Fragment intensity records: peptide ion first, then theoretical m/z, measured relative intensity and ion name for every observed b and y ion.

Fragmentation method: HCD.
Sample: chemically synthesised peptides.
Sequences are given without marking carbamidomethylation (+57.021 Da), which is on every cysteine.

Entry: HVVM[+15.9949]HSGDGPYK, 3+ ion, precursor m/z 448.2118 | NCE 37
147.113 <67> <y1+>
237.135 <100> <b2+>
310.176 <20> <y2+>
336.203 <24> <b3+>
464.250 <35> <y4+>
468.703 <41> <b9++>
483.238 <24> <b4+>
636.299 <37> <y6+>
723.331 <34> <y7+>

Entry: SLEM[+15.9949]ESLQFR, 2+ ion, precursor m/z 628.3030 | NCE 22
175.119 <11> <y1+>
201.123 <33> <b2+>
322.187 <42> <y2+>
330.166 <19> <b3+>
450.246 <34> <y3+>
463.724 <10> <y7++>
477.201 <14> <b4+>
528.245 <100> <y8++>
563.330 <20> <y4+>
584.787 <10> <y9++>
606.244 <16> <b5+>
650.362 <42> <y5+>
693.276 <7> <b6+>
779.405 <38> <y6+>
806.360 <7> <b7+>
926.440 <44> <y7+>
934.419 <14> <b8+>
1055.483 <37> <y8+>
1081.487 <6> <b9+>

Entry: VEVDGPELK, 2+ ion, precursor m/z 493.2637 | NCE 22
147.113 <2> <y1+>
229.118 <72> <b2+>
260.197 <3> <y2+>
328.187 <8> <b3+>
329.674 <1> <y6++>
379.208 <4> <y7++>
443.214 <3> <b4+>
443.729 <2> <y8++>
486.292 <2> <y4+>
500.235 <1> <b5+>
543.314 <14> <y5+>
658.341 <31> <y6+>
726.330 <1> <b7+>
757.409 <100> <y7+>
839.415 <1> <b8+>
886.452 <18> <y8+>

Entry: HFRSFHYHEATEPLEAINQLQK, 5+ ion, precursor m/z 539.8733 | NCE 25
147.113 <12> <y1+>
275.171 <5> <y2+>
315.682 <3> <y5++>
372.224 <6> <y6++>
388.255 <7> <y3+>
406.701 <1> <b6++>
407.743 <4> <y7++>
438.204 <2> <b10+++>
441.236 <1> <b3+>
471.886 <4> <b11+++>
514.901 <49> <b12+++>
516.314 <6> <y4+>
528.268 <1> <b4+>
547.252 <100> <b13+++>
556.762 <2> <b8++>
584.946 <14> <b14+++>
621.284 <3> <b9++>
627.960 <37> <b15+++>
630.357 <52> <y5+>
651.639 <10> <b16+++>
656.802 <4> <b10++>
707.326 <3> <b11++>
743.441 <13> <y6+>
771.847 <29> <b12++>
814.478 <14> <y7+>
820.374 <4> <b13++>
876.916 <17> <b14++>
941.437 <10> <b15++>
943.521 <8> <y8+>
976.956 <4> <b16++>

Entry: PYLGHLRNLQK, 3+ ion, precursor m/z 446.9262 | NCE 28
147.113 <23> <y1+>
261.123 <20> <b2+>
275.171 <3> <y2+>
374.207 <5> <b3+>
431.229 <3> <b4+>
454.775 <9> <y7++>
476.262 <6> <b8++>
483.286 <38> <y8++>
532.804 <8> <b9++>
539.828 <95> <y9++>
596.833 <9> <b10++>
621.359 <100> <y10++>
771.484 <4> <y6+>

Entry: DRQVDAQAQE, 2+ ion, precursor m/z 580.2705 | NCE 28
148.060 <19> <y1+>
272.135 <4> <b2+>
276.119 <28> <y2+>
307.648 <4> <b5++>
343.167 <21> <b6++>
347.156 <13> <y3+>
400.194 <5> <b3+>
407.196 <27> <b7++>
442.715 <29> <b8++>
475.215 <3> <y4+>
499.262 <27> <b4+>
506.744 <2> <b9++>
546.252 <1> <y5+>
614.289 <44> <b5+>
661.279 <1> <y6+>
685.326 <41> <b6+>
760.347 <1> <y7+>
813.385 <100> <b7+>
884.422 <68> <b8+>
1012.481 <16> <b9+>

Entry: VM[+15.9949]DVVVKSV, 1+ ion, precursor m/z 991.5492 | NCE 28
247.111 <14> <b2+>
333.213 <39> <y3+>
362.138 <35> <b3+>
432.282 <26> <y4+>
461.206 <79> <b4+>
531.350 <19> <y5+>
560.275 <100> <b5+>
630.419 <13> <y6+>
659.343 <45> <b6+>
874.470 <25> <b8+>

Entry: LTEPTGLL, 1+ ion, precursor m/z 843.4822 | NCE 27
132.102 <1> <y1+>
215.139 <2> <b2+>
245.186 <1> <y2+>
302.207 <2> <y3+>
344.182 <3> <b3+>
403.255 <2> <y4+>
441.234 <1> <b4+>
500.308 <100> <y5+>
542.282 <3> <b5+>
599.304 <10> <b6+>
629.350 <8> <y6+>
712.388 <20> <b7+>
730.398 <1> <y7+>

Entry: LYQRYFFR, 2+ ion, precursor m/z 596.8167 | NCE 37
175.119 <100> <y1+>
277.155 <19> <b2+>
322.187 <10> <y2+>
458.743 <7> <y6++>
469.256 <22> <y3+>
540.275 <21> <y7++>
561.314 <23> <b4+>
632.319 <46> <y4+>
724.378 <6> <b5+>
871.446 <21> <b6+>
1018.515 <11> <b7+>

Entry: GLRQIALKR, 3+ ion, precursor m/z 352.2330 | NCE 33
164.111 <2> <b3++>
171.113 <7> <b2+>
175.119 <94> <y1+>
208.653 <6> <y3++>
228.140 <7> <b4++>
244.171 <6> <y4++>
284.682 <1> <b5++>
303.214 <56> <y2+>
327.214 <69> <b3+>
416.298 <100> <y3+>
442.793 <16> <y7++>
455.272 <89> <b4+>
487.335 <91> <y4+>
499.335 <4> <y8++>
568.357 <22> <b5+>
600.419 <5> <y5+>
639.394 <12> <b6+>
728.478 <2> <y6+>

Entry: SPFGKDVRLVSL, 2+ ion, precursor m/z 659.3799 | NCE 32
132.102 <7> <y1+>
185.092 <43> <b2+>
219.134 <18> <y2+>
318.202 <2> <y3+>
332.160 <17> <b3+>
389.182 <11> <b4+>
444.240 <9> <b8++>
465.293 <4> <y8++>
493.803 <11> <y9++>
500.782 <11> <b9++>
517.277 <8> <b5+>
550.317 <49> <b10++>
567.338 <39> <y10++>
587.388 <12> <y5+>
593.833 <23> <b11++>
615.864 <69> <y11++>
632.304 <18> <b6+>
686.456 <67> <y6+>
731.372 <2> <b7+>
801.483 <55> <y7+>
887.473 <3> <b8+>
929.578 <21> <y8+>
986.599 <100> <y9+>
1000.557 <3> <b9+>
1099.626 <7> <b10+>
1133.668 <63> <y10+>
1186.658 <1> <b11+>
1230.720 <2> <y11+>

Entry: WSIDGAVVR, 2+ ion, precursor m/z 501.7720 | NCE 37
175.119 <26> <y1+>
274.119 <13> <b2+>
274.187 <6> <y2+>
373.256 <9> <y3+>
387.203 <1> <b3+>
444.293 <7> <y4+>
501.314 <100> <y5+>
616.341 <68> <y6+>
729.425 <43> <y7+>
816.457 <56> <y8+>